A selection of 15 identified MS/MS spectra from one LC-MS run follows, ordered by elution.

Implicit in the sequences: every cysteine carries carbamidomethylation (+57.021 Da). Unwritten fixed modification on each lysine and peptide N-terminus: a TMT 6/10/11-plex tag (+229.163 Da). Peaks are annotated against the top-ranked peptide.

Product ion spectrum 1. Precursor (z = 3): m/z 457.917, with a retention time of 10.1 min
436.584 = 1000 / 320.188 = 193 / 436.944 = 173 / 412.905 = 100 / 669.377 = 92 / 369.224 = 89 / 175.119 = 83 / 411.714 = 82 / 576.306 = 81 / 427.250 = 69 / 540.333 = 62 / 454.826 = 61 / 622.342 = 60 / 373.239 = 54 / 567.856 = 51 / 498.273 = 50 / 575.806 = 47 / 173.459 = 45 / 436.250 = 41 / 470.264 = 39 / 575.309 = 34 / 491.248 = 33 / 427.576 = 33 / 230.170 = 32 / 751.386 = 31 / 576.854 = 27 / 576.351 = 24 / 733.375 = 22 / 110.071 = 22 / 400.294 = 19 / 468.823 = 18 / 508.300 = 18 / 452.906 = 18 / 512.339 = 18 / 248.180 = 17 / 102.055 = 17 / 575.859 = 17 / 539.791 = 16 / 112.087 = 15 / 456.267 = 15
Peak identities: y1 175.119, y3 369.224, y5 2+ 320.188, y8 2+ 498.273, b2 491.248, b4 733.375, y4-NH3 508.300, y5-NH3 622.342, y6-NH3 751.386, b2-CH4SO 427.250, b3-CH4SO 540.333, b4-CH4SO 669.377, parent-CH4SO 3+ 436.584, E immonium 102.055, R-NH3 immonium 112.087, tag ion 230.170
Peptide: M[Oxidation]NLENRPPR, probability 0.99
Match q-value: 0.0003
Species: Homo sapiens
Neutral mass: 1370.729 Da
Order not shown by the fragments: L3-E4, N5-R6

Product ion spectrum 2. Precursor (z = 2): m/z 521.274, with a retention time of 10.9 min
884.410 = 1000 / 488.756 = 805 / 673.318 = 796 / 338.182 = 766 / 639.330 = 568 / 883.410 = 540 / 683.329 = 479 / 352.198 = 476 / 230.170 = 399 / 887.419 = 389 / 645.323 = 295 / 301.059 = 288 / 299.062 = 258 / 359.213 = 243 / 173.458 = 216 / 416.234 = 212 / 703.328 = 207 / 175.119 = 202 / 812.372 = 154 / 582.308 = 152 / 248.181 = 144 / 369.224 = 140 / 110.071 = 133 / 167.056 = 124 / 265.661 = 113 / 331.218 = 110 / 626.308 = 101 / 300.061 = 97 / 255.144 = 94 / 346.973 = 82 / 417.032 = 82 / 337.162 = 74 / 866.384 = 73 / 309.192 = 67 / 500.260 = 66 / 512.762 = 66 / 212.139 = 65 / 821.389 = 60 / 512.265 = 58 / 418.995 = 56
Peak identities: y1 175.119, y3 369.224, y5 626.308, y6 683.329, b1 359.213, b2 416.234, b4 673.318, y2-NH3 255.144, y3-NH3 352.198, a1 331.218, a4 645.323, parent-H2O 2+ 512.265, parent-NH3 2+ 512.762, tag ion 230.170
Peptide: EGPCPPR, probability 0.90
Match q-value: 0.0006
Species: Homo sapiens
Neutral mass: 1040.533 Da
Order not shown by the fragments: P3-C4

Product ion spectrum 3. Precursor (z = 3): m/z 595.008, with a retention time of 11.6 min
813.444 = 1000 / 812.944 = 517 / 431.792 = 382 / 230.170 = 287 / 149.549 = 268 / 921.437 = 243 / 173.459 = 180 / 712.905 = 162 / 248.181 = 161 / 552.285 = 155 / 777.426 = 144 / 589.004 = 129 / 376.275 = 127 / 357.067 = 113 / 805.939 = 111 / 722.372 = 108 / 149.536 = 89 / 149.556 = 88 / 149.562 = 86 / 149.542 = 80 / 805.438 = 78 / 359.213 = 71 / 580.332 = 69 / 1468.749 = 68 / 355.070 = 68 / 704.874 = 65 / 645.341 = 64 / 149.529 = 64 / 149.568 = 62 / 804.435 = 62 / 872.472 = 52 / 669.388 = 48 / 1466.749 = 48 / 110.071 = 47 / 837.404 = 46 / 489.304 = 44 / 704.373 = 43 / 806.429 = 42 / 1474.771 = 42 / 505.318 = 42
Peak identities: y1 376.275, y2 505.318, y3 2+ 431.792, y4 2+ 489.304, y8 2+ 669.388, y9 2+ 712.905, b1 359.213, b7 921.437, b9 2+ 704.373, parent-H2O 3+ 589.004, tag ion 230.170, b9 2+ isotope 704.874
Peptide: ESSTTADKEK, probability 0.99
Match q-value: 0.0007
Species: Homo sapiens
Neutral mass: 1782.002 Da
Order not shown by the fragments: S3-A6

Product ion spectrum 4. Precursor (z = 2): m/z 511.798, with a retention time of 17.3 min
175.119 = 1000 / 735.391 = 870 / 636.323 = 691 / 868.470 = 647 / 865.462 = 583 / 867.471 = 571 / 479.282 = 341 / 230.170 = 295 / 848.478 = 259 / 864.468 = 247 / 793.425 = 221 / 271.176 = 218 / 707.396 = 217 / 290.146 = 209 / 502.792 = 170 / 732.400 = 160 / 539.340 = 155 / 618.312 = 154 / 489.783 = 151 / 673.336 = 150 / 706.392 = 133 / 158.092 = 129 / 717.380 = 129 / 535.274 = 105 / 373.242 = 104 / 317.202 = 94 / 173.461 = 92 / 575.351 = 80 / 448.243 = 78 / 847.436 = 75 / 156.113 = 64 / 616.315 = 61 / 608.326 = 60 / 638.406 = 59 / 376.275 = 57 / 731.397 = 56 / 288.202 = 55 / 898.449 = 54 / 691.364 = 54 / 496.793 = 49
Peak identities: y1 175.119, y2 288.202, y5 575.351, y6 706.392, b1 317.202, b2 448.243, b3 535.274, b4 636.323, b5 735.391, b6 848.478, y1-NH3 158.092, y2-NH3 271.176, b4-H2O 618.312, b5-H2O 717.380, a4 608.326, a5 707.396, parent-H2O 2+ 502.792, tag ion 230.170
Peptide: SMSTVIR, probability 0.99
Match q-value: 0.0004
Neutral mass: 1021.581 Da
Order not shown by the fragments: none

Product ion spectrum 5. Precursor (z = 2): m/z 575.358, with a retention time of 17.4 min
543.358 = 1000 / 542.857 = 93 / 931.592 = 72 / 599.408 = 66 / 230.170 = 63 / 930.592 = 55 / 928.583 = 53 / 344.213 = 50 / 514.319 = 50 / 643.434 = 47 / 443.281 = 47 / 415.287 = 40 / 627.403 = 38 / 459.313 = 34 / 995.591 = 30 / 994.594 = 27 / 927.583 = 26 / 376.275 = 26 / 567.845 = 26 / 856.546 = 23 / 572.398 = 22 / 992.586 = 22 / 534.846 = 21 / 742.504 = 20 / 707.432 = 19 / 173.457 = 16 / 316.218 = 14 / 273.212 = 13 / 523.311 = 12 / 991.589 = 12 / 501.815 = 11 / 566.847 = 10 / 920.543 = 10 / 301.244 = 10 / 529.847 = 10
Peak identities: y1 376.275, y2 523.311, y4 707.432, b3 443.281, b4 514.319, b5 627.403, y2-CH4SO 459.313, y3-CH4SO 572.398, y4-CH4SO 643.434, a1 273.212, a3 415.287, a5 599.408, parent-CH4SO 2+ 543.358, parent-NH3 2+ 566.847, tag ion 230.170
Peptide: AAAALM[Oxidation]K, probability 0.90
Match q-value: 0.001
Species: Homo sapiens
Neutral mass: 1148.701 Da
Order not shown by the fragments: A1-A3

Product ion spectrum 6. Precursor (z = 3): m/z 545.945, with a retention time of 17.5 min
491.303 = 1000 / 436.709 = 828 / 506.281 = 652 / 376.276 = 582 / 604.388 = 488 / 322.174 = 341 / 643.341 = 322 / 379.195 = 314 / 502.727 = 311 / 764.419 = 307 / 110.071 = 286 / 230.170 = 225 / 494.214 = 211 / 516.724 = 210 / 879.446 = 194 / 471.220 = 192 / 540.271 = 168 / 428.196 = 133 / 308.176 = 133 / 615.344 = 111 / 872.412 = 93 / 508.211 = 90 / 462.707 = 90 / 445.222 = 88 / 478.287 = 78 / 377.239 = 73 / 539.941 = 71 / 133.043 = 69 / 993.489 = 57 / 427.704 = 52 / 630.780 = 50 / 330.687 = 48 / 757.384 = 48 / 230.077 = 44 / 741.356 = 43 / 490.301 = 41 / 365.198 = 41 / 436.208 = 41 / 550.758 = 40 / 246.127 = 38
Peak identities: y1 376.276, y2 491.303, y3 604.388, y4 764.419, y5 879.446, y6 993.489, b1 377.239, b2 506.281, b3 643.341, b3 2+ 322.174, b4 757.384, b4 2+ 379.195, b5 872.412, b5 2+ 436.709, b6 2+ 516.724, b8 2+ 630.780, b5-H2O 2+ 427.704, b5-NH3 2+ 428.196, b6-NH3 2+ 508.211, a2 478.287, a3 615.344, parent-H2O 3+ 539.941, parent-NH3 3+ 540.271, ND internal 230.077, H immonium 110.071, C(cam) immonium 133.043, tag ion 230.170
Peptide: FEHNDCLDK, probability 0.99
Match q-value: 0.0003
Species: Homo sapiens
Neutral mass: 1634.813 Da
Order not shown by the fragments: none

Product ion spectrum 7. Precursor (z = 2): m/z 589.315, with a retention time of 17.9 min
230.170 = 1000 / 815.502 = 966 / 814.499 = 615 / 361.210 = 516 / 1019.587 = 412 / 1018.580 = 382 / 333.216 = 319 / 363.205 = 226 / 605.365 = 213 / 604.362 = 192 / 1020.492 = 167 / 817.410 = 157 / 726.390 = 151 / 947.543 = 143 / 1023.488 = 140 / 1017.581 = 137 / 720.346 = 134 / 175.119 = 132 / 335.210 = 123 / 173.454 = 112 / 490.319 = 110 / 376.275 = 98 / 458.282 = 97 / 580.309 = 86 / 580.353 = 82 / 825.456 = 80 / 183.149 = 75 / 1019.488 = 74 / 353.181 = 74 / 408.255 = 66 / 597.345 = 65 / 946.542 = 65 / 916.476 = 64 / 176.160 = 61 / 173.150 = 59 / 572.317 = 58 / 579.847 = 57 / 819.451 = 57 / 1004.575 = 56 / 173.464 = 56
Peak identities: y1 175.119, y6 720.346, b2 458.282, b5 817.410, b6 916.476, parent-H2O 2+ 580.309, tag ion 230.170
Peptide: LDNMNVSR, probability 0.90
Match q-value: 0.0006
Species: Homo sapiens
Neutral mass: 1176.615 Da
Order not shown by the fragments: L1-D2, N3-N5

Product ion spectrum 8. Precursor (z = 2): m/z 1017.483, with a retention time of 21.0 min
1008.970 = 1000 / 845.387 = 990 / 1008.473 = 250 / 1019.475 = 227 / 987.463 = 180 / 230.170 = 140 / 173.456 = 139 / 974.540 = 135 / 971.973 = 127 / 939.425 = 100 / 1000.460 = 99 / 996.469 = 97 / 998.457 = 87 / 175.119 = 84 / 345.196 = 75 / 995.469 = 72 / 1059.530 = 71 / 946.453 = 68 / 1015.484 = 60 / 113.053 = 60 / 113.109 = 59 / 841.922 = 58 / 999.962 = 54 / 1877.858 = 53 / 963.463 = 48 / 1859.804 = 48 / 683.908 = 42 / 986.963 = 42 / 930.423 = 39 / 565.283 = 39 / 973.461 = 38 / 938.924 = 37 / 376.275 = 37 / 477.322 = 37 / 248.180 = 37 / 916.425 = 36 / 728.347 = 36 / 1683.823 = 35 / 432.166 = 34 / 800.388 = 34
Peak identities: y1 175.119, y8 1019.475, y13 2+ 845.387, b1 345.196, b3 565.283, b4 728.347, b6 1015.484, b13 2+ 930.423, y3-NH3 432.166, b6-NH3 998.457, parent-H2O 2+ 1008.473, parent-NH3 2+ 1008.970, tag ion 230.170
Peptide: DGYYMRPCVLTNCR, probability 0.90
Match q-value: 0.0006
Species: Homo sapiens
Neutral mass: 2032.951 Da
Order not shown by the fragments: G2-Y3, M5-R6, P7-C13

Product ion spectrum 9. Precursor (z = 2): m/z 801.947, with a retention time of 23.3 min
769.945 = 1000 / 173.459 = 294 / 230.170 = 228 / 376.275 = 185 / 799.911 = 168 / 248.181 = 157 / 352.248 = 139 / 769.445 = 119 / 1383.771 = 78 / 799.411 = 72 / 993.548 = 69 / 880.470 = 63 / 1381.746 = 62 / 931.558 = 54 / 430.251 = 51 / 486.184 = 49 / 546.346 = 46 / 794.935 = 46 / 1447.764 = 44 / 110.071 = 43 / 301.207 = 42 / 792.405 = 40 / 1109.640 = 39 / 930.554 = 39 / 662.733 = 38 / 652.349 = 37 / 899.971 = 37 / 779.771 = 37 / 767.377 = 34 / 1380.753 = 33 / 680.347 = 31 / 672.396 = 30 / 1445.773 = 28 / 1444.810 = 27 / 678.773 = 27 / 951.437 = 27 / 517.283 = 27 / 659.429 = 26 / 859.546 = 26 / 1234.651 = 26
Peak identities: y1 376.275, b1 301.207, b2 430.251, b3 517.283, b4 680.347, b5 767.377, b6 880.470, b7 993.548, y3-CH4SO 546.346, y4-CH4SO 659.429, y6-CH4SO 859.546, y8-CH4SO 1109.640, a4 652.349, parent-CH4SO 2+ 769.945, tag ion 230.170
Peptide: AESYSLISM[Oxidation]K, probability 0.90
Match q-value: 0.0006
Species: Homo sapiens
Neutral mass: 1601.879 Da
Order not shown by the fragments: S8-M9

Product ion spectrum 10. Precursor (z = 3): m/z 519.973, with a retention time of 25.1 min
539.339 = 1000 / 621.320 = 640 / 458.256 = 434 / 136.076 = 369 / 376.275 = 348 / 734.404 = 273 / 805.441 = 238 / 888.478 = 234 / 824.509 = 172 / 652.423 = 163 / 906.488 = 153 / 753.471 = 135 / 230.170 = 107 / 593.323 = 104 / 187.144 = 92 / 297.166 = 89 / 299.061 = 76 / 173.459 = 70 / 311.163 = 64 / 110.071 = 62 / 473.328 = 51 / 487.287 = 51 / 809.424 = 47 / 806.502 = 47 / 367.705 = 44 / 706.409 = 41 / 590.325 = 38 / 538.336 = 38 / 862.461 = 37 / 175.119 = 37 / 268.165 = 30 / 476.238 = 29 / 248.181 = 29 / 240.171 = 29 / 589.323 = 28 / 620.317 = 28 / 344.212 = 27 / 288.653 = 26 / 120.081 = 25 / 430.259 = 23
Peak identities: y1 376.275, y2 539.339, y3 652.423, y4 753.471, y5 824.509, b1 344.212, b2 458.256, b3 621.320, b4 734.404, b5 805.441, b6 906.488, y5-H2O 806.502, b6-H2O 888.478, a2 430.259, a3 593.323, a4 706.409, Y immonium 136.076, tag ion 230.170
Peptide: NNYIATIYK, probability 0.99
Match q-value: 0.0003
Species: Homo sapiens
Neutral mass: 1556.897 Da
Order not shown by the fragments: none

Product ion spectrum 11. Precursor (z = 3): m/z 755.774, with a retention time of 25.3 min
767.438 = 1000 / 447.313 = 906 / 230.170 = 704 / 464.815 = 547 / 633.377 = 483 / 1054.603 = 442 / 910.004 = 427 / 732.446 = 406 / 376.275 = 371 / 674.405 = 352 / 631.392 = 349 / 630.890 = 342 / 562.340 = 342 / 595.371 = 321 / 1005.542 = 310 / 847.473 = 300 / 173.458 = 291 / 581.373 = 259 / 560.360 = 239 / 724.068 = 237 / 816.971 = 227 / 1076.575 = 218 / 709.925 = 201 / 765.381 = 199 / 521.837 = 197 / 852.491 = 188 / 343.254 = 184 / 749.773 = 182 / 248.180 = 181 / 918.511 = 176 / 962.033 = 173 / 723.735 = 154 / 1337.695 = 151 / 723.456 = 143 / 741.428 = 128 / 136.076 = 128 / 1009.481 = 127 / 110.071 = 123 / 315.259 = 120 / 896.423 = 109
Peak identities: y1 376.275, y2 447.313, y3 562.340, y4 633.377, y5 732.446, y6 847.473, y7 918.511, y8 1005.542, y9 1076.575, y11 1337.695, y14 2+ 962.033, b1 343.254, b4 2+ 464.815, b5 2+ 521.837, b6 2+ 595.371, b7 2+ 630.890, b8 2+ 674.405, b9 2+ 709.925, b10 2+ 767.438, b11 2+ 816.971, b12 2+ 852.491, b13 2+ 910.004, a1 315.259, parent-H2O 3+ 749.773, tag ion 230.170, b7 2+ isotope 631.392
Peptide: ILKDNFASADVADAK, probability 0.99
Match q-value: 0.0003
Species: Homo sapiens
Neutral mass: 2264.300 Da
Order not shown by the fragments: L2-D4

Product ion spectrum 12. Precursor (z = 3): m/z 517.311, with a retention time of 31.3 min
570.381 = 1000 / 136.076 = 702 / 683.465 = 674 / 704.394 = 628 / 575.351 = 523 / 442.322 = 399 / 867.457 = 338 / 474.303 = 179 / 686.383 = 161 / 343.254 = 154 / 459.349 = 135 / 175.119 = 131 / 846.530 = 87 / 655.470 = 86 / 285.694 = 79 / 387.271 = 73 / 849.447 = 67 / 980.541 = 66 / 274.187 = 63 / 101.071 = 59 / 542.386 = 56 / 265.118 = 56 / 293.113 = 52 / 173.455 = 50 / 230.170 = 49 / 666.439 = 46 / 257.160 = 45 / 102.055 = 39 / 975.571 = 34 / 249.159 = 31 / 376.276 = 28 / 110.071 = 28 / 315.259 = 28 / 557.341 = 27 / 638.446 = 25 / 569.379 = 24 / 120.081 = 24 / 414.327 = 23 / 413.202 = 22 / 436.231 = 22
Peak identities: y1 175.119, y2 274.187, y3 387.271, y4 474.303, y5 575.351, y6 704.394, y7 867.457, y8 980.541, b1 343.254, b2 442.322, b3 570.381, b4 683.465, b5 846.530, b6 975.571, y2-NH3 257.160, y5-H2O 557.341, y6-H2O 686.383, y7-H2O 849.447, b4-NH3 666.439, a1 315.259, a2 414.327, a3 542.386, a4 655.470, YE-CO internal 265.118, YE internal 293.113, Q immonium 101.071, E immonium 102.055, Y immonium 136.076, tag ion 230.170
Peptide: LVQLYETSLVR, probability 0.99
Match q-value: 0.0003
Species: Homo sapiens
Neutral mass: 1548.911 Da
Order not shown by the fragments: none

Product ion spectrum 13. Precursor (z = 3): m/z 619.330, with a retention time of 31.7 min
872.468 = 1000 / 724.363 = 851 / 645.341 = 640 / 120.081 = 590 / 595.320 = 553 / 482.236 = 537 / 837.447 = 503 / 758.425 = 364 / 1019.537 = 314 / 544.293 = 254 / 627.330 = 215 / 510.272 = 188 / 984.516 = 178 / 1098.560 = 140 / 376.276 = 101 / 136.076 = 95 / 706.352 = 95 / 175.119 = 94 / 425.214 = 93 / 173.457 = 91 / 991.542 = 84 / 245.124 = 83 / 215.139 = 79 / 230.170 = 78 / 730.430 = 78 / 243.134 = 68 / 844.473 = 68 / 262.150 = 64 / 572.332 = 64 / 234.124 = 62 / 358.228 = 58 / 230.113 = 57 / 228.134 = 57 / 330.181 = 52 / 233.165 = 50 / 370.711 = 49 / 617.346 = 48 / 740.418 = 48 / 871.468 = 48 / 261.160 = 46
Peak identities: y1 175.119, y2 262.150, y3 425.214, y4 482.236, y5 595.320, y6 724.363, y7 837.447, y8 984.516, y9 1098.560, b1 358.228, b3 544.293, b4 645.341, b5 758.425, b6 872.468, b7 1019.537, y2-NH3 245.124, y6-H2O 706.352, b4-H2O 627.330, b5-H2O 740.418, a4 617.346, a5 730.430, a6 844.473, a7 991.542, TL internal 215.139, LN internal 228.134, FL-CO internal 233.165, LE internal 243.134, FL internal 261.160, F immonium 120.081, Y immonium 136.076, tag ion 230.170
Peptide: QGETLNFLEIGYSR, probability 0.99
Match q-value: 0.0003
Species: Homo sapiens
Neutral mass: 1854.968 Da
Order not shown by the fragments: G2-E3

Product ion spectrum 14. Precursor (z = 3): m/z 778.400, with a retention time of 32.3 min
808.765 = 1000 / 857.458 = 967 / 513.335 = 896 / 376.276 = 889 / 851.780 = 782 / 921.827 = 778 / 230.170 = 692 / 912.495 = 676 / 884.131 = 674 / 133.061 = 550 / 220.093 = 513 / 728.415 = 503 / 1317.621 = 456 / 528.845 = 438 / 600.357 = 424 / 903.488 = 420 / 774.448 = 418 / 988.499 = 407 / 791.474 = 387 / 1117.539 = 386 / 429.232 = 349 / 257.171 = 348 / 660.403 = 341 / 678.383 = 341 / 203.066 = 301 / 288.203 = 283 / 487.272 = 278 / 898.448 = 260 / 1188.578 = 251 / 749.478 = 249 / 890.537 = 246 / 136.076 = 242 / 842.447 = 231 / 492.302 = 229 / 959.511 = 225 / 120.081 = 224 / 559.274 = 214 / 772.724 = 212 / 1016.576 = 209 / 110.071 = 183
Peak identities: y1 376.276, y2 513.335, y2 2+ 257.171, y3 660.403, y4 774.448, y5 903.488, y6 1016.576, b2 487.272, b3 600.357, b4 728.415, b5 857.458, b6 988.499, b7 1117.539, b8 1188.578, b9 1317.621, parent-NH3 3+ 772.724, H immonium 110.071, F immonium 120.081, tag ion 230.170
Peptide: EQIQEMEAELENFHK, probability 0.99
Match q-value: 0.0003
Species: Homo sapiens
Neutral mass: 2332.178 Da
Order not shown by the fragments: E1-Q2

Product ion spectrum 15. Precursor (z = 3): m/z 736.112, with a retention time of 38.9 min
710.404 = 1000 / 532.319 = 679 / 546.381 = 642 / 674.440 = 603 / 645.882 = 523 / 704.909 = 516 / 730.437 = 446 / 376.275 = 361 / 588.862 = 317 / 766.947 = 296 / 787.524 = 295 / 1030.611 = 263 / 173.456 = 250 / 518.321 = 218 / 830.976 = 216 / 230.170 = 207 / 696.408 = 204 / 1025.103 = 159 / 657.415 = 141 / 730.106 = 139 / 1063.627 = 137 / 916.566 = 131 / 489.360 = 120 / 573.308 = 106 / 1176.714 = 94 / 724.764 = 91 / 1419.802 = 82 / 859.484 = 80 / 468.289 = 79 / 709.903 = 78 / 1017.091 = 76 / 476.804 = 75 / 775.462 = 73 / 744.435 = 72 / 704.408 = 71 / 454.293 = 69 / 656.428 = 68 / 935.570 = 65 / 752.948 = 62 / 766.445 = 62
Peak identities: y1 376.275, y2 489.360, y3 546.381, y4 674.440, y5 787.524, y6 916.566, y7 1030.611, b5 935.570, b5 2+ 468.289, b6 1063.627, b6 2+ 532.319, b7 1176.714, b7 2+ 588.862, b8 2+ 645.882, b9 1419.802, b9 2+ 710.404, b10 2+ 766.947, b11 2+ 830.976, b12 2+ 859.484, y4-H2O 656.428, y4-NH3 657.415, parent-H2O 3+ 730.106, parent-NH3 3+ 730.437, tag ion 230.170
Peptide: KGGSFQLNELQGLK, probability 0.99
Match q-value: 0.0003
Species: Homo sapiens
Neutral mass: 2205.314 Da
Order not shown by the fragments: K1-F5

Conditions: Organism: Homo sapiens. Conditions of this sample: material: sperm from semen; clinical group: normal. The sample was digested using trypsin. Fragmentation: HCD; instrument: Orbitrap Fusion.